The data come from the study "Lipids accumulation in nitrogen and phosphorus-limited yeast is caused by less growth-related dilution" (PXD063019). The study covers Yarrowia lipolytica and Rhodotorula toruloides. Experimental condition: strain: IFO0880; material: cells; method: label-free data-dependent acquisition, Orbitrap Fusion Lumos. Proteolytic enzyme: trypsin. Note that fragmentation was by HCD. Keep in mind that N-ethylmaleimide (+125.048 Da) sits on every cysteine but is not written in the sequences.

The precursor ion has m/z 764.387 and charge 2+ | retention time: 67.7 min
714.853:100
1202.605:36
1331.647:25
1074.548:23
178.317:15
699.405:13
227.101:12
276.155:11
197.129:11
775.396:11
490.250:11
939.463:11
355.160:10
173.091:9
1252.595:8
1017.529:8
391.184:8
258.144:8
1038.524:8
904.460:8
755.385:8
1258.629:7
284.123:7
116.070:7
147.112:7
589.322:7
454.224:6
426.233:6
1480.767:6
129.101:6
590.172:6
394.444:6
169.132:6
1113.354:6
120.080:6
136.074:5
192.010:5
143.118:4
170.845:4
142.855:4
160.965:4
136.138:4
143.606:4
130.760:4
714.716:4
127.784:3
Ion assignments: 129.10 y1-H2O, 147.11 y1, 169.13 a2, 197.13 b2, 227.10 int PE, 258.14 y2-H2O, 276.16 y2, 284.12 int PEG, 355.16 int PEGA, 391.18 y3, 426.23 a5, 454.22 b5, 490.25 y4, 589.32 y5, 714.85 y13(2+), 755.39 precursor-H2O(2+), 775.40 y6, 939.46 b9, 1017.53 y8, 1038.52 b10, 1074.55 y9, 1202.61 y11, 1331.65 y12
Assignment: VPEGAGLEWVVDEK (99%)
PTMs: none
Share of listed intensity explained: 71%
Backbone bonds with an ion: 11 of 13
Taxon: Rhodotorula toruloides
Observed mass: 1526.759 Da
Residues whose order the peaks leave open: G4-A5, L7-E8